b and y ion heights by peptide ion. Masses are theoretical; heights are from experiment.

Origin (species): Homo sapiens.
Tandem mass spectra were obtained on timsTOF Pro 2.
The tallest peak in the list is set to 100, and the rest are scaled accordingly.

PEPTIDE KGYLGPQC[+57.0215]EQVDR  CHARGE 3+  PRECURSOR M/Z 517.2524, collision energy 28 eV
290.146; 39 = y_2
349.187; 17 = b_3
389.214; 81 = y_3
403.677; 26 = y_6^2
462.271; 64 = b_4
516.232; 21 = y_8^2
517.273; 80 = y_4
519.293; 100 = b_5
544.743; 27 = y_9^2
616.345; 26 = b_6
646.315; 57 = y_5
744.404; 43 = b_7
806.346; 72 = y_6
904.435; 3 = b_8
934.405; 3 = y_7
1033.477; 7 = b_9
1088.479; 8 = y_9
1161.536; 11 = b_10

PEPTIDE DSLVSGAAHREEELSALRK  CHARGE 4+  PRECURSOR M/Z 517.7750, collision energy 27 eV
473.272; 38 = y_8^2
574.367; 14 = y_5
615.844; 37 = y_10^2
687.451; 31 = y_6
691.321; 100 = b_13^2
719.892; 32 = y_12^2
755.410; 31 = y_13^2
827.437; 51 = y_15^2
1074.579; 45 = y_9

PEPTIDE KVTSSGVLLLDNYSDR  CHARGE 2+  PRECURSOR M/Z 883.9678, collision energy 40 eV
503.282; 48 = b_5
540.241; 78 = y_4
654.284; 61 = y_5
659.372; 48 = b_7
769.311; 28 = y_6
772.456; 100 = b_8
885.540; 87 = b_9
995.479; 28 = y_8
1108.563; 83 = y_9
1113.651; 30 = b_11
1264.653; 78 = y_11
1351.685; 50 = y_12
1438.717; 80 = y_13
1539.765; 46 = y_14
1638.833; 22 = y_15

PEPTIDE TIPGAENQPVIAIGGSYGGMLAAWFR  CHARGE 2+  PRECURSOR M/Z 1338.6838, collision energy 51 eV
508.267; 32 = y_3
569.293; 17 = b_6
579.304; 100 = y_4
763.425; 33 = y_6
811.394; 74 = b_8
1008.508; 38 = y_9
1304.721; 30 = b_13
1372.647; 30 = y_13
1485.731; 77 = y_14

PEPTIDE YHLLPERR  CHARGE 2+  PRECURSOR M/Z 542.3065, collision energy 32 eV
301.130; 9 = b_2
331.220; 40 = y_2
414.214; 33 = b_3
527.298; 50 = b_4
557.315; 100 = y_4
670.399; 21 = y_5
783.484; 61 = y_6

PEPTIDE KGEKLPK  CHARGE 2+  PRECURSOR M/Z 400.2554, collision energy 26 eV
244.166; 62 = y_2
357.250; 18 = y_3
443.261; 100 = b_4
556.345; 33 = b_5
614.387; 13 = y_5
671.409; 14 = y_6

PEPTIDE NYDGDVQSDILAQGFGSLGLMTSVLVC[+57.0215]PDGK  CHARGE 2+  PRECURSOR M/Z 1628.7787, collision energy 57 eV
416.214; 88 = y_4
576.245; 50 = y_5
664.257; 100 = b_6
675.313; 62 = y_6
792.316; 92 = b_7
1075.545; 23 = y_10
1291.580; 23 = b_12
1419.639; 21 = b_13
1623.729; 44 = b_15
1633.829; 85 = y_16

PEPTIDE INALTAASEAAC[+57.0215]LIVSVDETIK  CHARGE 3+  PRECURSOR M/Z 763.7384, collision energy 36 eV
260.197; 32 = y_2
299.171; 69 = b_3
361.245; 26 = y_3
445.745; 100 = y_8^2
490.287; 67 = y_4
584.340; 42 = b_6
605.314; 67 = y_5
655.377; 67 = b_7
704.383; 92 = y_6
791.415; 68 = y_7
871.452; 38 = b_9
890.483; 33 = y_8
942.489; 41 = b_10
1003.567; 81 = y_9
1013.526; 27 = b_11
1116.651; 26 = y_10
1173.557; 33 = b_12
1276.682; 13 = y_11
1286.641; 32 = b_13
1347.719; 14 = y_12
1418.756; 31 = y_13

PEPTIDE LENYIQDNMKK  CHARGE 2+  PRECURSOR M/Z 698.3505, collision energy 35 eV
357.177; 61 = b_3
406.248; 60 = y_3
520.240; 59 = b_4
635.318; 100 = y_5
763.377; 17 = y_6
876.410; 66 = b_7
876.461; 36 = y_7
1039.524; 59 = y_8
1153.567; 33 = y_9
1282.610; 16 = y_10

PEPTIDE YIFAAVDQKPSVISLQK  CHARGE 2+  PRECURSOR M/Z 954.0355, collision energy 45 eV
277.155; 100 = b_2
424.223; 73 = b_3
475.287; 10 = y_4
495.260; 10 = b_4
566.297; 26 = b_5
588.372; 48 = y_5
665.366; 15 = b_6
774.472; 37 = y_7
871.525; 10 = y_8
908.451; 19 = b_8
1127.678; 73 = y_10
1242.705; 23 = y_11
1341.774; 47 = y_12
1483.848; 19 = y_14
1632.900; 34 = b_15

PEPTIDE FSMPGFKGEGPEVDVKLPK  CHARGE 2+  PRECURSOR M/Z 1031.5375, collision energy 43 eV
357.250; 83 = y_3
463.201; 36 = b_4
485.345; 17 = y_4
584.413; 19 = y_5
667.291; 100 = b_6
699.440; 53 = y_6
798.508; 72 = y_7
1267.689; 76 = y_12
1478.662; 93 = b_14
1577.730; 52 = b_15

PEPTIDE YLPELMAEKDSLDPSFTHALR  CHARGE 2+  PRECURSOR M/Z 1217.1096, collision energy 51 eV
496.299; 100 = y_4
818.412; 47 = b_7
928.500; 39 = y_8
1043.527; 76 = y_9
1243.643; 24 = y_11
1505.719; 84 = b_13

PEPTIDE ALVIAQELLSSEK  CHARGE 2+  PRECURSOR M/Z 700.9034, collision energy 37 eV
276.155; 41 = y_2
284.197; 50 = b_3
363.187; 35 = y_3
397.281; 39 = b_4
450.219; 59 = y_4
468.318; 51 = b_5
563.304; 35 = y_5
596.377; 20 = b_6
676.388; 20 = y_6
725.419; 8 = b_7
805.430; 46 = y_7
838.503; 20 = b_8
933.489; 54 = y_8
951.587; 36 = b_9
1004.526; 100 = y_9
1117.610; 57 = y_10
1216.678; 41 = y_11